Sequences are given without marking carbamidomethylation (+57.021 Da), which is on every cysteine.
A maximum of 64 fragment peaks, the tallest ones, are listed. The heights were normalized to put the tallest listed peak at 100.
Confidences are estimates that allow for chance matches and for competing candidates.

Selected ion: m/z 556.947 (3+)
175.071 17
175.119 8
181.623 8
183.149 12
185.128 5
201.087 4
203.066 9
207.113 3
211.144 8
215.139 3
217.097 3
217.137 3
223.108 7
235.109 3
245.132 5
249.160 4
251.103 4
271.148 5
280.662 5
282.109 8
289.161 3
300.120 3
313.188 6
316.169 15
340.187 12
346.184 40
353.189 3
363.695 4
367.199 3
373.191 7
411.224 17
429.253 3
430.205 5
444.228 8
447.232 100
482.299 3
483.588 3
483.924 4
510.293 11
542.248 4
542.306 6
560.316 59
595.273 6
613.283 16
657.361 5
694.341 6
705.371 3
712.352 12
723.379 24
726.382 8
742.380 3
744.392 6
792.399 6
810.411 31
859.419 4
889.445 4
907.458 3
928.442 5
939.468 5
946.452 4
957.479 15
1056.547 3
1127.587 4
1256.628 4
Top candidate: DSPIEAVFSYLTGNR
Estimated confidence: 0.99
Modified residues: none | Molecular formula: C74H113N19O25 | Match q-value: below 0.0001 | Measured neutral mass: 1667.819 Da
What each peak is: 175.071 a2; 175.119 y1; 183.149 int PI-CO; 201.087 int EA; 203.066 b2; 207.113 int FS-CO; 211.144 int PI; 215.139 int LT; 217.097 int FS-H2O; 223.108 int SY-CO; 235.109 int FS; 251.103 int SY; 280.662 y5++; 282.109 b3-H2O; 289.161 y2; 300.120 b3; 340.187 int PIE; 346.184 y3; 353.189 y6-H2O++; 411.224 int PIEA; 430.205 y4-NH3; 447.232 y4; 510.293 int PIEAV; 542.248 b5; 542.306 y5-H2O; 560.316 y5; 595.273 b6-H2O; 613.283 b6; 657.361 int PIEAVF; 694.341 b7-H2O; 705.371 y6-H2O; 712.352 b7; 723.379 y6; 792.399 y7-H2O; 810.411 y7; 859.419 b8; 928.442 b9-H2O; 939.468 y8-H2O; 946.452 b9; 957.479 y8; 1056.547 y9; 1127.587 y10; 1256.628 y11

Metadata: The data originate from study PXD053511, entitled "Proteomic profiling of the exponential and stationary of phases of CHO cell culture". The analysed material came from Cricetulus griseus. Sample details: strain: CHO-K1GS (non-antibody producing); material: cell pellet; medium: CD FortiCHO with 4 mM L-glutamine; treatment: cycloheximide before harvest; dose: 100 µg/ml for 5 min; time: 96 h (exponential phase). The digestion used trypsin. Instrument: Orbitrap Eclipse, HCD.